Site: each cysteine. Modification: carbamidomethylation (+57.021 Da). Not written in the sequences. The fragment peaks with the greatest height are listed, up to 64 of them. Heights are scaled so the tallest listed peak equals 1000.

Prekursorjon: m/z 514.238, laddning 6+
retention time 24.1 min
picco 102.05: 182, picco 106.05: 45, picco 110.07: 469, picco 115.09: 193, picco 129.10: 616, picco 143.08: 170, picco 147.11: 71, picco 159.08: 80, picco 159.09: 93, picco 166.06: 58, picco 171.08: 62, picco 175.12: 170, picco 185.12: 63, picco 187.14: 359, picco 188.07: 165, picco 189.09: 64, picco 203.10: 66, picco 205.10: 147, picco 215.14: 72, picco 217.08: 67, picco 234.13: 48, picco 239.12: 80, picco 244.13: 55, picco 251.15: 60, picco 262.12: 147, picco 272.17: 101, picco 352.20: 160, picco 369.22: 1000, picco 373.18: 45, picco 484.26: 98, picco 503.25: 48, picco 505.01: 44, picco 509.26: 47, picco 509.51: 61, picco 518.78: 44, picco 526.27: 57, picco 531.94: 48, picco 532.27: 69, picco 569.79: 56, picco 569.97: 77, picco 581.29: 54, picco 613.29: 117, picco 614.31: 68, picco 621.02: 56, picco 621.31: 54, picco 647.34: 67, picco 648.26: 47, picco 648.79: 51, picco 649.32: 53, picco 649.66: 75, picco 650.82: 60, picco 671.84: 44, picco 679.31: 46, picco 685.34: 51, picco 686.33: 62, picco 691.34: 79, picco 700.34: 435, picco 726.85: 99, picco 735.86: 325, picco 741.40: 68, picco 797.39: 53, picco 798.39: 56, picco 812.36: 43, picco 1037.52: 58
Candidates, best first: {"TLHTEDTDHQHTASHGEEEALKEDPPR": "90%"}
Mods: none | Monoisotopic mass: 3079.3867 Da | Backbone bonds with an ion: 10 of 26 | Protein match: GATOR2 complex protein WDR59 (WDR59, Q6PJI9) | Residues: 348-374 | Neutral mass: 3079.384 Da
Peak labels:
picco 102.05: 182 [imm. E], picco 106.05: 45 [none], picco 110.07: 469 [imm. H], picco 115.09: 193 [none], picco 129.10: 616 [none], picco 143.08: 170 [none], picco 147.11: 71 [none], picco 159.08: 80 [none], picco 159.09: 93 [none], picco 166.06: 58 [none], picco 171.08: 62 [none], picco 175.12: 170 [y1+], picco 185.12: 63 [y3++], picco 187.14: 359 [a2+], picco 188.07: 165 [none], picco 189.09: 64 [none], picco 203.10: 66 [none], picco 205.10: 147 [none], picco 215.14: 72 [b2+], picco 217.08: 67 [none], picco 234.13: 48 [none], picco 239.12: 80 [none], picco 244.13: 55 [none], picco 251.15: 60 [none], picco 262.12: 147 [none], picco 272.17: 101 [y2+], picco 352.20: 160 [b3+], picco 369.22: 1000 [y3+], picco 373.18: 45 [int(KED)], picco 484.26: 98 [y4+], picco 503.25: 48 [none], picco 505.01: 44 [none], picco 509.26: 47 [none], picco 509.51: 61 [none], picco 518.78: 44 [y9-H2O++], picco 526.27: 57 [none], picco 531.94: 48 [none], picco 532.27: 69 [none], picco 569.79: 56 [none], picco 569.97: 77 [none], picco 581.29: 54 [none], picco 613.29: 117 [y5+], picco 614.31: 68 [none], picco 621.02: 56 [none], picco 621.31: 54 [none], picco 647.34: 67 [none], picco 648.26: 47 [none], picco 648.79: 51 [none], picco 649.32: 53 [none], picco 649.66: 75 [none], picco 650.82: 60 [none], picco 671.84: 44 [none], picco 679.31: 46 [b6-H2O+], picco 685.34: 51 [y12++], picco 686.33: 62 [none], picco 691.34: 79 [none], picco 700.34: 435 [none], picco 726.85: 99 [none], picco 735.86: 325 [none], picco 741.40: 68 [y6+], picco 797.39: 53 [y14++], picco 798.39: 56 [none], picco 812.36: 43 [none], picco 1037.52: 58 [y9-NH3+]

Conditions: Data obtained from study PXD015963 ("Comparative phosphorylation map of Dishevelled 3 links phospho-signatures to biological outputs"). Sample organism: Homo sapiens. Sample details: strain: HEK293T; material: cells, anti-FLAG immunoprecipitate (DVL3 gel band); genotype: FLAG-DVL3 overexpression; treatment: PLK1 co-expression; extract: TiO2 phosphopeptide enrichment. Enzyme: trypsin. Tandem mass spectra were obtained on LTQ Orbitrap Elite by means of HCD fragmentation.